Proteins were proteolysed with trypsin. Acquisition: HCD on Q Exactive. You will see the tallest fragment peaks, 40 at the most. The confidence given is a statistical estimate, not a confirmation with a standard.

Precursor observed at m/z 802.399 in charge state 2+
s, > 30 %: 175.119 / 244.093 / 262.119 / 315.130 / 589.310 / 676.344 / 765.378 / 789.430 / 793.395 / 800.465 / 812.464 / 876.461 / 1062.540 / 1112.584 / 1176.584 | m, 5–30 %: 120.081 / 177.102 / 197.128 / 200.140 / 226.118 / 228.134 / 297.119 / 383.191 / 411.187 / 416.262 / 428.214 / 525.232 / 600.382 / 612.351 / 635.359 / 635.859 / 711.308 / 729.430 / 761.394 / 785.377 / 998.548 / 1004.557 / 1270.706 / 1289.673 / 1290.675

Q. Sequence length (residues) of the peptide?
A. Residue count: 14.

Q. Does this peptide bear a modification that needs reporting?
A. Yes; oxidation on M12.

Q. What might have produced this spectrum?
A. QDAINWSLSGPM(ox)LR 99%

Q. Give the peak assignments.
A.
- 876.461: y8
- 315.130: b3
- 1176.584: y10
- 676.344: y6
- 1062.540: y9
- 244.093: b2
- 589.310: y5
- 1112.584: y10-CH4SO
- 793.395: precursor-H2O^2
- 789.430: y7
- 175.119: y1
- 812.464: y8-CH4SO
- 711.308: b6-NH3
- 998.548: y9-CH4SO
- 525.232: b5-NH3
- 1290.675: y11 iso1
- 428.214: b4
- 411.187: b4-NH3
- 200.140: int IN-CO
- 228.134: int IN
- 612.351: y6-CH4SO
- 1289.673: y11
- 297.119: b3-H2O